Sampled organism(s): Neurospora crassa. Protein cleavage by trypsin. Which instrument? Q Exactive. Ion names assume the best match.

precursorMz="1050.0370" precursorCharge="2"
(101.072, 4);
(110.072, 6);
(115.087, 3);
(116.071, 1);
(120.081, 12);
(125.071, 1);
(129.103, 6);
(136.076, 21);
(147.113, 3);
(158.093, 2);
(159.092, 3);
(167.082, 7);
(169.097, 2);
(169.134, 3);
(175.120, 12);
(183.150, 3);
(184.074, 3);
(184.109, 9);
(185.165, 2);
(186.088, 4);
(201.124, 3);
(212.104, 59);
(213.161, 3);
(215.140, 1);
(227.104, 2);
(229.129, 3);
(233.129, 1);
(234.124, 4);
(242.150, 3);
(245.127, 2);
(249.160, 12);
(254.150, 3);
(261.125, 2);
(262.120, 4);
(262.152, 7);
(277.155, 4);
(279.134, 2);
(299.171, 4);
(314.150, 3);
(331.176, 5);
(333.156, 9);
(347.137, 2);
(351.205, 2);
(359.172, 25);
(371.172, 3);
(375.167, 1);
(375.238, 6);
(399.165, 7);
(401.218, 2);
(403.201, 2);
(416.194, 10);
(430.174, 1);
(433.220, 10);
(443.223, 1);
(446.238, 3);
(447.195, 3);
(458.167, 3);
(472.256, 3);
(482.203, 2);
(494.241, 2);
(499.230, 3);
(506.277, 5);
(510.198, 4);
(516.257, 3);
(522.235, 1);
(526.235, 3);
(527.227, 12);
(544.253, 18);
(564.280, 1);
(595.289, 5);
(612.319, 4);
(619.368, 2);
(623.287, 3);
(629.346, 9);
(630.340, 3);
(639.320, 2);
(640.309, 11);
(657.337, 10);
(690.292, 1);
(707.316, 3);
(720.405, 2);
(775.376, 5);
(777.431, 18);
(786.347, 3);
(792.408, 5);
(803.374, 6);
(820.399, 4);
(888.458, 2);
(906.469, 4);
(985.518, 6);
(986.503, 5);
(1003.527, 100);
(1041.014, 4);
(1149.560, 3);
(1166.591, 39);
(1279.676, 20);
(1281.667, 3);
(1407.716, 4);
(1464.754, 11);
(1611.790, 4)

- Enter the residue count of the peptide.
  Residues: 18.

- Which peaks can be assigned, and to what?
  101.072 is immonium Q | 120.081 is immonium F | 136.076 is immonium Y | 158.093 is y1-NH3 | 175.120 is y1 | 184.109 is PN-CO internal | 186.088 is GQ internal | 201.124 is LS internal | 212.104 is PN internal | 215.140 is TL internal | 227.104 is PE internal | 233.129 is YP-CO internal | 234.124 is NF-CO internal | 242.150 is QL internal | 245.127 is y2-NH3 | 249.160 is a2 | 261.125 is YP internal | 262.120 is NF internal | 262.152 is y2 | 277.155 is b2 | 299.171 is GQL internal | 333.156 is FGQ internal | 359.172 is PNF internal | 375.167 is YPN internal | 375.238 is y3 | 403.201 is GTLM internal | 416.194 is PNFG internal | 446.238 is FGQL internal | 506.277 is y4 | 522.235 is YPNF internal | 544.253 is PNFGQ internal | 619.368 is y5 | 657.337 is PNFGQL internal | 720.405 is y6 | 777.431 is y7 | 792.408 is a7 | 803.374 is b7-NH3 | 820.399 is b7 | 888.458 is y8-H2O | 906.469 is y8 | 985.518 is y9-H2O | 986.503 is y9-NH3 | 1003.527 is y9 | 1149.560 is y10-NH3 | 1166.591 is y10 | 1279.676 is y11 | 1407.716 is y12 | 1464.754 is y13

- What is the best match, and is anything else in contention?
  1. LYPNFGQLYPEGTLMLSR - 0.99

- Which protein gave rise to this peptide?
  V-type proton ATPase subunit d (vma-6, P53659), residues 240 to 257.

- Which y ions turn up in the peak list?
  y1, y2, y3, y4, y5, y6, y7, y8, y9, y10, y11, y12 and y13.

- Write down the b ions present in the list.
  b2 and b7.